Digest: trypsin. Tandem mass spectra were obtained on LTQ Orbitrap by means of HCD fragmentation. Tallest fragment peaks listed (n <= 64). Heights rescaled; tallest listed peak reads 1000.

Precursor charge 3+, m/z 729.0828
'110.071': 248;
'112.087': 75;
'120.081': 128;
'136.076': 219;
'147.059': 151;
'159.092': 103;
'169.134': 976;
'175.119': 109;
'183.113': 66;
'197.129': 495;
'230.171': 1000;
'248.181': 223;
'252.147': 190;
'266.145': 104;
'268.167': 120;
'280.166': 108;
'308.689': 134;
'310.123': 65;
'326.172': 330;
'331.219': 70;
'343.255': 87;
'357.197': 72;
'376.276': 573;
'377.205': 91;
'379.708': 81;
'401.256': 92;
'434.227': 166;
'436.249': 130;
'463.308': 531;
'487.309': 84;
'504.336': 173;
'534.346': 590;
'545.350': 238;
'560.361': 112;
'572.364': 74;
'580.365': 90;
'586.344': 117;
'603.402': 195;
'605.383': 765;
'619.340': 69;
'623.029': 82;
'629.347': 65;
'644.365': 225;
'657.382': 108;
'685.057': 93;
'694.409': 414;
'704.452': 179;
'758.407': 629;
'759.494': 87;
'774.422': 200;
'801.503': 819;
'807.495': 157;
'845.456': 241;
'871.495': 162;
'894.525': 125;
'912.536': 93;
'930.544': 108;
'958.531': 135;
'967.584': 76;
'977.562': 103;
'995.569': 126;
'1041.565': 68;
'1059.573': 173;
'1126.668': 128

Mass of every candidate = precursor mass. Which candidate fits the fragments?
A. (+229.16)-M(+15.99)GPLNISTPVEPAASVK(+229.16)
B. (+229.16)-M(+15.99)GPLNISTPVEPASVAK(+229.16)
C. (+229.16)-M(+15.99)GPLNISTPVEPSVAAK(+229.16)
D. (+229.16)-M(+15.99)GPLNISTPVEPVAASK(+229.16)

Answer: D
Ion matches (b and y): 13 for A, 13 for B, 13 for C and 16 for D.

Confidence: 0.99
Assignments: 230.171 = intact tag; 268.167 = int GPL; 326.172 = int PVE; 376.276 = y1; 377.205 = b1; 401.256 = y6++; 434.227 = b2; 463.308 = y2; 534.346 = y3; 580.365 = b4-CH4SO; 605.383 = y4; 644.365 = b4; 694.409 = b5-CH4SO; 704.452 = y5; 758.407 = b5; 801.503 = y6; 807.495 = b6-CH4SO; 871.495 = b6; 894.525 = b7-CH4SO; 912.536 = y7-H2O; 930.544 = y7; 958.531 = b7; 995.569 = b8-CH4SO; 1041.565 = b8-H2O; 1059.573 = b8; 1126.668 = y9